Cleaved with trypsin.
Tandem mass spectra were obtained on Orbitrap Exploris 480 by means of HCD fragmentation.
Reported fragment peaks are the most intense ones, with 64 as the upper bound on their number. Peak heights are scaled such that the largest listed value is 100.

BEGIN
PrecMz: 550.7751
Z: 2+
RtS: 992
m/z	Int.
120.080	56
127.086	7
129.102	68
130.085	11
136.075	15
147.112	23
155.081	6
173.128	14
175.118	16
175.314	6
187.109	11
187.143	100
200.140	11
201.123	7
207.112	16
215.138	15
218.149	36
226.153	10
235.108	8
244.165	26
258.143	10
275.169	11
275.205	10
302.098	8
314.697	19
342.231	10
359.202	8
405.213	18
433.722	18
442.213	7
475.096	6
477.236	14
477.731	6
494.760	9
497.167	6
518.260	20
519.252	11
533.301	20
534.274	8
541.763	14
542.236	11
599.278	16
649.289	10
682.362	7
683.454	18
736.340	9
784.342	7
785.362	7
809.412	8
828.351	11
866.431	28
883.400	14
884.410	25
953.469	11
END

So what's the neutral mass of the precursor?
1099.536 Da, found by subtracting 1.00728 from the m/z and multiplying the difference by 2.

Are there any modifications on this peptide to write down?
None to report.

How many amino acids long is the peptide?
Length: 10 residues.

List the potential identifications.
1. FSGPIHEDAK (0.90)

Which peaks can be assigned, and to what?
m/z 147.112: y1
m/z 218.149: y2
m/z 599.278: y5
m/z 809.412: y7
m/z 405.213: y7 2+
m/z 866.431: y8
m/z 433.722: y8 2+
m/z 953.469: y9
m/z 477.236: y9 2+
m/z 235.108: b2
m/z 883.400: b8
m/z 129.102: y1-H2O
m/z 130.085: y1-NH3
m/z 200.140: y2-H2O
m/z 201.123: y2-NH3
m/z 207.112: a2
m/z 541.763: prec-H2O 2+
m/z 120.080: F immonium

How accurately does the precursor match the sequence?
+5.3 ppm, based on a calculated m/z of 550.7722.

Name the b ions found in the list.
b2 and b8.

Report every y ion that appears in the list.
y1, y2, y5, y7, y8 and y9.